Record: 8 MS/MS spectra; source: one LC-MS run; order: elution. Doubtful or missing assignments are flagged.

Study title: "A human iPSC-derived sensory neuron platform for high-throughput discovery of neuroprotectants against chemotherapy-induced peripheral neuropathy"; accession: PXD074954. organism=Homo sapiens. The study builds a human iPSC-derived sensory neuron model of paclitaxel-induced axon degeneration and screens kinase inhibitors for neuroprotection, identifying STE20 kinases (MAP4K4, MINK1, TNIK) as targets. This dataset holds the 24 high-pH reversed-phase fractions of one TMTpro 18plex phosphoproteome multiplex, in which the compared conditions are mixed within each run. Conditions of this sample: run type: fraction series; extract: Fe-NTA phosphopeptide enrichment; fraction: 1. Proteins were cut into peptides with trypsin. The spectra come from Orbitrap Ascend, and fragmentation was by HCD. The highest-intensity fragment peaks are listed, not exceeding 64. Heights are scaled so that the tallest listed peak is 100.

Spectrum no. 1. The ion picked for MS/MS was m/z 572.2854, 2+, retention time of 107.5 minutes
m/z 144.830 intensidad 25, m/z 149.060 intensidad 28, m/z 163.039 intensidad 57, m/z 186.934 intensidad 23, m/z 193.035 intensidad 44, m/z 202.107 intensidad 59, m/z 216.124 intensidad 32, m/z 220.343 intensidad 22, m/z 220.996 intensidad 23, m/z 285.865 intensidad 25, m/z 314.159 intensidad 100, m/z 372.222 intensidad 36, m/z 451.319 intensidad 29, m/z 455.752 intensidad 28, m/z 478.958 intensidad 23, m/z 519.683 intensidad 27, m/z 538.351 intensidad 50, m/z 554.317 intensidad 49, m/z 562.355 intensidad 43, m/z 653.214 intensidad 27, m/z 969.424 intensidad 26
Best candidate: no confident match

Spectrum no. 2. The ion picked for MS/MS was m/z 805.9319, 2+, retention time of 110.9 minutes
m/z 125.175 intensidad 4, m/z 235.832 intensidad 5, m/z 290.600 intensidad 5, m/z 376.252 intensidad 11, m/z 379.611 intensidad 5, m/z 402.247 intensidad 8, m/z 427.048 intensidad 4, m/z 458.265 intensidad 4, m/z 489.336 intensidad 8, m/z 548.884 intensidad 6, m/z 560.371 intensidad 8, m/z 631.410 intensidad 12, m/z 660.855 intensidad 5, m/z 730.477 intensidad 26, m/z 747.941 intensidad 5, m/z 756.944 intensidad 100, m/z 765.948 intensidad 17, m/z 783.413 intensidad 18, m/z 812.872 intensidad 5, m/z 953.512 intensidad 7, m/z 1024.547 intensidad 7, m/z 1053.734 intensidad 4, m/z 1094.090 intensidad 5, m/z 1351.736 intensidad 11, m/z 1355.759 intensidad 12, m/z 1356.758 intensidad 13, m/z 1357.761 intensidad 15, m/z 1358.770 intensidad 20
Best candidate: [TMTpro]-ALAAVPSAGS[Phospho]VQR
Est. probability: 60%
Alternative assignments: [TMTpro]-ALAAVPS[Phospho]AGSVQR - 40%
Source protein: Protein scribble homolog (SCRIB, Q14160)
Assigned peaks (top candidate): b1 at 376.252, y3 at 402.247, b2 at 489.336, b3 at 560.371, b4 at 631.410, b5 at 730.477, p-H3PO4(2+) at 756.944, y8-H3PO4 at 783.413, y10-H3PO4 at 953.512, y11-H3PO4 at 1024.547

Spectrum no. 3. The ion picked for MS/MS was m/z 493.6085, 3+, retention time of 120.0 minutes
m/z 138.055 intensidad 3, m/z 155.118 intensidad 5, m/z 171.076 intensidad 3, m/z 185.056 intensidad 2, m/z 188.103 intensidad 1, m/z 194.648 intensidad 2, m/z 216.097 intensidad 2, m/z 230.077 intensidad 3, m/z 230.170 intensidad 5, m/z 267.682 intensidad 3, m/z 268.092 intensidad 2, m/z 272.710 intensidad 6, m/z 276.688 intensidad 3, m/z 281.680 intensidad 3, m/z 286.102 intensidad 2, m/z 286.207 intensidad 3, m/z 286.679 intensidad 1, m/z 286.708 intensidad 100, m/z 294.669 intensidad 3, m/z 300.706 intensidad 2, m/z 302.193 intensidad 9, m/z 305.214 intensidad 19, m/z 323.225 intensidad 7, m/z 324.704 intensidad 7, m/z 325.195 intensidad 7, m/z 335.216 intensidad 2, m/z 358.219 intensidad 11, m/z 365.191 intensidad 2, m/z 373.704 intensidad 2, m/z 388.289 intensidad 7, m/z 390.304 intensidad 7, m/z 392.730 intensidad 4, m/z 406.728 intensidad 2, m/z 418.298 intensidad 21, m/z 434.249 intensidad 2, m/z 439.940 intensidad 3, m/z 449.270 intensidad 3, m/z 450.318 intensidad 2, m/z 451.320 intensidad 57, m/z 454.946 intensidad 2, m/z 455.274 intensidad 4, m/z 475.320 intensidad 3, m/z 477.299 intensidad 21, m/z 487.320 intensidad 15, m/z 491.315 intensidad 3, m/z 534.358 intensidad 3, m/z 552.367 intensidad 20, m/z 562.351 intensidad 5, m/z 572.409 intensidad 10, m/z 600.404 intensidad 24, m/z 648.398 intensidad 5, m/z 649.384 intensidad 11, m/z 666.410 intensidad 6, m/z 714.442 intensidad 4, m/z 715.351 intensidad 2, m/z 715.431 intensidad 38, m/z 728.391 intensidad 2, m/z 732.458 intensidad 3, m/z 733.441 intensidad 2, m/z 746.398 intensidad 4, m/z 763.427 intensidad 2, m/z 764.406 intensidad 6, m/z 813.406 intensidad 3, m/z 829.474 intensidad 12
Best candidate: [TMTpro]-LS[Phospho]LDNTK[TMTpro]
Est. probability: 98%
Alternative assignments: none found
Modified residues: a TMTpro tag on the N-terminus, phosphorylation on S2 and a TMTpro tag on K7 | Formula: C49[13C]14H110N11[15N]4O22P | Bond coverage: 4 of 6 | Source protein: Reticulon-4 (RTN4, Q9NQC3)
Assigned peaks: internal-NT-CO at 188.103, internal-NT at 216.097, internal-DN at 230.077, y2-H2O(2+) at 267.682, y2(2+) at 276.688, intact tag at 305.214, y3-H2O(2+) at 324.704, y3-NH3(2+) at 325.195, a1 at 390.304, b1 at 418.298, y1 at 451.320, b2-H3PO4 at 487.320, y2-H2O at 534.358, y2 at 552.367, b3-H3PO4 at 600.404, y3-H2O at 648.398, y3-NH3 at 649.384, y3 at 666.410, b4-H3PO4 at 715.431, y4-H2O at 763.427, y4-NH3 at 764.406, b4 at 813.406, b5-H3PO4 at 829.474

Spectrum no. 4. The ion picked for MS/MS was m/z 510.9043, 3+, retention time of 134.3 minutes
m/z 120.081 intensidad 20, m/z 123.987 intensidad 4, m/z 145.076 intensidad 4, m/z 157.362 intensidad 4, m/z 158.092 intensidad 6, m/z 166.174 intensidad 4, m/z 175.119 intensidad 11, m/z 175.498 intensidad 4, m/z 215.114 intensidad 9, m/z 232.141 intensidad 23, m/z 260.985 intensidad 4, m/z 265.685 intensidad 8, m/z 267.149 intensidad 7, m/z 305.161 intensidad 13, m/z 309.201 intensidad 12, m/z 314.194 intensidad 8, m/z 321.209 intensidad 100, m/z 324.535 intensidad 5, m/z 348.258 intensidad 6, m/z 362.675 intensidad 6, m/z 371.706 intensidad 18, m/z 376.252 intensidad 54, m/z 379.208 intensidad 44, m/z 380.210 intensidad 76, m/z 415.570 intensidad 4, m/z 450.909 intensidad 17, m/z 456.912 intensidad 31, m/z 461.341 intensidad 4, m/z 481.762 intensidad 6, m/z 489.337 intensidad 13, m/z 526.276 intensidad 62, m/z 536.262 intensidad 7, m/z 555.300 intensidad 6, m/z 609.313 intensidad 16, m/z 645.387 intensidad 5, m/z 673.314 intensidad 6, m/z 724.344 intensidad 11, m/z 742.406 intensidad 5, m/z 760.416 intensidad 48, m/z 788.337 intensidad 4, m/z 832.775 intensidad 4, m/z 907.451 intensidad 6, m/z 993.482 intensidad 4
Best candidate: [TMTpro]-AISS[Phospho]DM[Oxidation]FFGR
Est. probability: 70%
Alternative assignments: [TMTpro]-AIS[Phospho]SDM[Oxidation]FFGR - 30%
Source protein: ADP-ribosylation factor GTPase-activating protein 2 (ARFGAP2, Q8N6H7)
Assigned peaks (top candidate): immonium F at 120.081, y1-NH3 at 158.092, y1 at 175.119, y2-NH3 at 215.114, y2 at 232.141, a1 at 348.258, b1 at 376.252, y3 at 379.208, a2 at 461.341, b2 at 489.337, y4 at 526.276, y5-CH4SO at 609.313, b4-H3PO4 at 645.387, y5 at 673.314, y6-CH4SO at 724.344, b5-H3PO4 at 760.416, y6 at 788.337, b6-H3PO4 at 907.451

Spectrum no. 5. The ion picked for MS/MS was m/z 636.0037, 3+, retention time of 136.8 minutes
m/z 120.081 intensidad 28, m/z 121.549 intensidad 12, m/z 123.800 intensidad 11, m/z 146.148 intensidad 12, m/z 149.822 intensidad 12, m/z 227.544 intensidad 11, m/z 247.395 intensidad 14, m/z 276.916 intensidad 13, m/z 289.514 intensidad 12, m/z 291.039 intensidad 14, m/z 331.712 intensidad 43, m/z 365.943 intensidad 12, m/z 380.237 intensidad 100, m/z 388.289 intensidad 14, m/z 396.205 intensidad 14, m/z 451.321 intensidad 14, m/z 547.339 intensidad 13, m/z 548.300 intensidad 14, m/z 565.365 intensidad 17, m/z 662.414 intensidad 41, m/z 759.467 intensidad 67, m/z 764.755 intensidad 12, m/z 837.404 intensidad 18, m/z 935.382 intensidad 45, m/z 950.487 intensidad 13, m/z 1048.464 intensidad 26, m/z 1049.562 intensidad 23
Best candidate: [TMTpro]-GSS[Phospho]DGFIVPPNK[TMTpro]
Est. probability: 55%
Alternative assignments: [TMTpro]-GS[Phospho]SDGFIVPPNK[TMTpro] - 40%
Source protein: Adhesion G protein-coupled receptor L3 (ADGRL3, Q9HAR2)
Assigned peaks (top candidate): immonium F at 120.081, y3(2+) at 331.712, y4(2+) at 380.237, y1 at 451.321, y2 at 565.365, y3 at 662.414, y4 at 759.467, b6-H3PO4 at 837.404, b6 at 935.382, b7-H3PO4 at 950.487, b7 at 1048.464, b8-H3PO4 at 1049.562

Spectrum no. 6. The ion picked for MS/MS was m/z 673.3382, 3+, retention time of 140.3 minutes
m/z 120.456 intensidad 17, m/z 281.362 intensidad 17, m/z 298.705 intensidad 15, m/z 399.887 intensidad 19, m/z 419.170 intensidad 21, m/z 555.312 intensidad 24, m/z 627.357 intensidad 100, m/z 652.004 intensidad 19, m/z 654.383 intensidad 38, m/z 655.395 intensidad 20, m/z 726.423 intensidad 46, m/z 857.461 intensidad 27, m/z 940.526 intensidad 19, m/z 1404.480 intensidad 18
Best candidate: [TMTpro]-SYVSSGEM[Oxidation]MVGGLAPGR
Est. probability: 85%
Alternative assignments: [TMTpro]-SYVSSGEMM[Oxidation]VGGLAPGR - 5%
Modified residues: a TMTpro tag on the N-terminus and oxidation on M8 | Formula: C79[13C]7H141N21[15N]2O28S2 | Bond coverage: 5 of 16 | Source protein: Glial fibrillary acidic protein (GFAP, P14136)
Assigned peaks (top candidate): b2 at 555.312, y7 at 627.357, p-CH4SO(3+) at 652.004, b3 at 654.383, y8 at 726.423, y9 at 857.461

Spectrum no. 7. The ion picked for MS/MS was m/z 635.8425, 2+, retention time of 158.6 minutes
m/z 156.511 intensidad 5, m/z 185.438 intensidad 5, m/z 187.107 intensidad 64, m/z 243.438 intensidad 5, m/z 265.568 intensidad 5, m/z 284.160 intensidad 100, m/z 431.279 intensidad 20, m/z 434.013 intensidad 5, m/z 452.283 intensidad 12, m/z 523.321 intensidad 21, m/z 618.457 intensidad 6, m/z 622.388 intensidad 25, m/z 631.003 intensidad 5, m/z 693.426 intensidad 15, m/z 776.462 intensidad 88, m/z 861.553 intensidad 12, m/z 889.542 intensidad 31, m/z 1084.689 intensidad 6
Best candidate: [TMTpro]-FAVAT[Phospho]LPPA
Est. probability: 98%
Alternative assignments: none found
Modified residues: a TMTpro tag on the N-terminus and phosphorylation on T5 | Formula: C51[13C]7H93N10[15N]2O17P | Bond coverage: 6 of 8 | Source protein: Proteasome subunit beta type-6 (PSMB6, P28072)
Assigned peaks: y2 at 187.107, y3 at 284.160, b1 at 452.283, b2 at 523.321, b3 at 622.388, b4 at 693.426, b5-H3PO4 at 776.462, b6-H3PO4 at 889.542

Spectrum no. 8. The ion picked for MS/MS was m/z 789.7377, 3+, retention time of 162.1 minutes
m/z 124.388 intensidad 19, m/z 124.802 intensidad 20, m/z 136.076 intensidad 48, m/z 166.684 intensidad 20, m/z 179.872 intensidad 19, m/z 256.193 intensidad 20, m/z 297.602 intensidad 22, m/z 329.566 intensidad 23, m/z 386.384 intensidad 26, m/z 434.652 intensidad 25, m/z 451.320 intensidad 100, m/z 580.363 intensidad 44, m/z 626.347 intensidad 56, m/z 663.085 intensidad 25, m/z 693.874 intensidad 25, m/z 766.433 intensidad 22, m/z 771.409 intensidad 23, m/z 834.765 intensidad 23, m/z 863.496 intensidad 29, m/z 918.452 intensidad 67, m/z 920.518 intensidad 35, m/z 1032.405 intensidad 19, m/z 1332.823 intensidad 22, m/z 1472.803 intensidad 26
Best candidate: [TMTpro]-ASYYEISVDDGPWEK[TMTpro]
Est. probability: 99%
Alternative assignments: none found
Modified residues: a TMTpro tag on the N-terminus and a TMTpro tag on K15 | Formula: C96[13C]14H161N19[15N]4O34 | Bond coverage: 6 of 14 | Source protein: NAD kinase 2, mitochondrial (NADK2, Q4G0N4)
Assigned peaks: immonium Y at 136.076, y1 at 451.320, y2 at 580.363, b3 at 626.347, y4 at 863.496, b5 at 918.452, y5 at 920.518